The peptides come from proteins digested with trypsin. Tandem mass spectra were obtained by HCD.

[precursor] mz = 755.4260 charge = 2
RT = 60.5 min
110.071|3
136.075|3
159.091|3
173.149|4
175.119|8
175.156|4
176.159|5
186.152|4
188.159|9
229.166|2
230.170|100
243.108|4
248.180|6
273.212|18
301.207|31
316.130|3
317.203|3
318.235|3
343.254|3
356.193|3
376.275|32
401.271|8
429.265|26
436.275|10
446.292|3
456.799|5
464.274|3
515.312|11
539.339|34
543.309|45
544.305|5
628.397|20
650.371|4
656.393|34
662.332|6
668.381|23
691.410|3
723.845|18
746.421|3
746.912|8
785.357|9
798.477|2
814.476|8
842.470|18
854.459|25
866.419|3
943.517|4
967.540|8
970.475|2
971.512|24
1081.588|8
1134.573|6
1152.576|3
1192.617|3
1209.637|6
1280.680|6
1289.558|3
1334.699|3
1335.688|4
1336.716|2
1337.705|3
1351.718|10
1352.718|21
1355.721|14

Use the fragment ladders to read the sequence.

The precursor ion (m/z 755.4260, charge 2+) has a neutral mass of 1508.837 Da.

Here is the y series, read from the C-terminus and starting from water plus a proton (19.018):
y1 376.275: +357.257 = K(+229.16)
y2 539.339: +163.064 = Y
y3 668.381: +129.042 = E
y4 854.459: +186.078 = W
y5 967.540: +113.081 = L/I
y6 1081.588: +114.048 = N
y7 1209.637: +128.049 = Q
Subtract the last y ion from the whole peptide (MH+): 300.21 = A with the terminal +229.16

The b series is read from the N-terminus and starts from a proton (1.007):
b1 301.207: +300.200 = A with the terminal +229.16
b2 429.265: +128.058 = Q
b3 543.309: +114.044 = N
b4 656.393: +113.084 = L/I
b5 842.470: +186.077 = W
b6 971.512: +129.042 = E
b7 1134.573: +163.061 = Y
MH+ minus water minus the last b ion: 357.26 = K(+229.16)

[TMT6plex]-AQNLWEYK[TMT6plex] is the matched peptide, and its calculated mass is 1508.839 Da. The masses do not tell L from I, so that choice is not read from the ladders.

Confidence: 99%
Identified fragments: 136.075 [imm(Y)]; 159.091 [imm(W)]; 230.170 [intact tag]; 243.108 [int QN]; 273.212 [a1]; 301.207 [b1]; 316.130 [int WE]; 356.193 [int QNL]; 376.275 [y1]; 401.271 [a2]; 429.265 [b2]; 515.312 [a3]; 539.339 [y2]; 543.309 [b3]; 628.397 [a4]; 650.371 [y3-H2O]; 656.393 [b4]; 668.381 [y3]; 746.421 [precursor-H2O^2]; 746.912 [precursor-NH3^2]; 814.476 [a5]; 842.470 [b5]; 854.459 [y4]; 943.517 [a6]; 967.540 [y5]; 971.512 [b6]; 1081.588 [y6]; 1134.573 [b7]; 1192.617 [y7-NH3]; 1209.637 [y7]